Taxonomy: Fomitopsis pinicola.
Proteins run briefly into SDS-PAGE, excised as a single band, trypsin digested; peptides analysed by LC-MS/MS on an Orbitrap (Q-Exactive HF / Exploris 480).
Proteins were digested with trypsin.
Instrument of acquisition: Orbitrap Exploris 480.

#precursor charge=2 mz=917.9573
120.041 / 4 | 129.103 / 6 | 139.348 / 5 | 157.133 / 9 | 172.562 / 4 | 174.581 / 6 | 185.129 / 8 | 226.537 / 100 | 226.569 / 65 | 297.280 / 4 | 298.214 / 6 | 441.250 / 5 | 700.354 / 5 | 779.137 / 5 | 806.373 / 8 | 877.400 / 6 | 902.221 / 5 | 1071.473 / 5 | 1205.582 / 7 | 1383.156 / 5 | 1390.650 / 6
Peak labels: 441.250 (y3), 806.373 (y6), 877.400 (y7), 1205.582 (y10), 1390.650 (y12), 185.129 (b2), 298.214 (b3), 129.103 (y1-H2O), 157.133 (a2)
Best match: AILM(+15.99)NASQLASYDFFK
Confidence: probable
Precursor error: +1.6 ppm
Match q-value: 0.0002
Precursor neutral mass: 1833.900 Da
Order not fixed by the main ion series: A1-I2, N5-A6, S7-L9, S11-D13, F14-K16